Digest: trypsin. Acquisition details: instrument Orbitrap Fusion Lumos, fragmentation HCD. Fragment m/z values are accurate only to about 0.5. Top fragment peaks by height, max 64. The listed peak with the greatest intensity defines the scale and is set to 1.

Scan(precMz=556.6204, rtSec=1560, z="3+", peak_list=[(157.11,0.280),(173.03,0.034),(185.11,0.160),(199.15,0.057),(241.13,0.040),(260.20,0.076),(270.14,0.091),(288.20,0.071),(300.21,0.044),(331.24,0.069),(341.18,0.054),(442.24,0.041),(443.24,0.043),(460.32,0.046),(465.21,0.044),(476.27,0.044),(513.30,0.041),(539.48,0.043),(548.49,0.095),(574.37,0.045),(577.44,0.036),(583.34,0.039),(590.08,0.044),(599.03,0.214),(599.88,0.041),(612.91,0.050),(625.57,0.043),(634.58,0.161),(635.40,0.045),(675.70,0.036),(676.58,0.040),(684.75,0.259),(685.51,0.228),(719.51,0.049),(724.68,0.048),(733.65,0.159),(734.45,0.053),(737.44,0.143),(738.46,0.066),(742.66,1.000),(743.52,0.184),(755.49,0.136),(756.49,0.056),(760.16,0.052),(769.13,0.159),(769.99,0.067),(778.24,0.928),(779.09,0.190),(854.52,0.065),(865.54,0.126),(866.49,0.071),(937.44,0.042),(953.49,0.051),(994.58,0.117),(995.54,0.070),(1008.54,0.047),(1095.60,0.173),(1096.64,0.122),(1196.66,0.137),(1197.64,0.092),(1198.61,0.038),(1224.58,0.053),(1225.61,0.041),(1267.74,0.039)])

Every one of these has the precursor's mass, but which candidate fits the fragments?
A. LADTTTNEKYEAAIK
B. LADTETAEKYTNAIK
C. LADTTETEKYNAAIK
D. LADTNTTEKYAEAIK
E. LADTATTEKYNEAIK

Candidate E, LADTATTEKYNEAIK. Looking at matched b and y ions, we get 11 for A, 9 for B, 10 for C, 12 for D and 18 for E.

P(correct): 0.99
Fragment assignments:
a2 157.11
b2 185.11
y2 260.20
b3 300.21
y3 331.24
y4-H2O 442.24
y4-NH3 443.24
y4 460.32
y9(2+) 548.49
y5 574.37
y10(2+) 599.03
y11(2+) 634.58
y12(2+) 684.75
y6-H2O 719.51
y13-H2O(2+) 733.65
y6 737.44
y6+i 738.46
y13(2+) 742.66
y14-H2O(2+) 769.13
y14(2+) 778.24
y7 865.54
y7+i 866.49
y8 994.58
y8+i 995.54
y9 1095.60
y9+i 1096.64
y10 1196.66
y10+i 1197.64
y11 1267.74